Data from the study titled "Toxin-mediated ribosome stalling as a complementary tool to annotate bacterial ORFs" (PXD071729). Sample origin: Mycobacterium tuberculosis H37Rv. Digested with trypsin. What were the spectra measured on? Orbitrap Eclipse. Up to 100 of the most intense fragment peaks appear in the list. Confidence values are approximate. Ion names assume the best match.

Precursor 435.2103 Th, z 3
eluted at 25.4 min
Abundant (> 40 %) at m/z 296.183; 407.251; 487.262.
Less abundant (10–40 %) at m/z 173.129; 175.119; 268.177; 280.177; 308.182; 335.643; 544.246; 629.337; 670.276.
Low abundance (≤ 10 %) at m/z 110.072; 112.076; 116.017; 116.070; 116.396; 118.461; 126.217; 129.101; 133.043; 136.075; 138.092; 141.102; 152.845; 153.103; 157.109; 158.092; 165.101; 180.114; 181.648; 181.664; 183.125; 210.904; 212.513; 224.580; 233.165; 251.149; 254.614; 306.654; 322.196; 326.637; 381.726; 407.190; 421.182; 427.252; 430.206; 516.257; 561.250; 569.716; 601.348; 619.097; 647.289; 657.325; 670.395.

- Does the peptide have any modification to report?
  Yes, report carbamidomethylation on C7.

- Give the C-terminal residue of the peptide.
  Arginine, i.e. R.

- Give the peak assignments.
  175.12 [y1 +R], 487.26 [y4 +PQS], 647.29 [y5 +C(+57.02)], 430.21 [b4], 544.25 [b5 +N], 657.33 [b6 +L], 157.11 [y1-H2O], 158.09 [y1-NH3], 629.34 [a6], 133.04 [immonium C(cam)]

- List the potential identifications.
  * RGSENLC(+57.02)PQSR [0.99]

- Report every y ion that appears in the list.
  y1, y4 and y5.

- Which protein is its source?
  Probable alcohol dehydrogenase AdhA (adhA, P9WQC1), residues 117 to 127.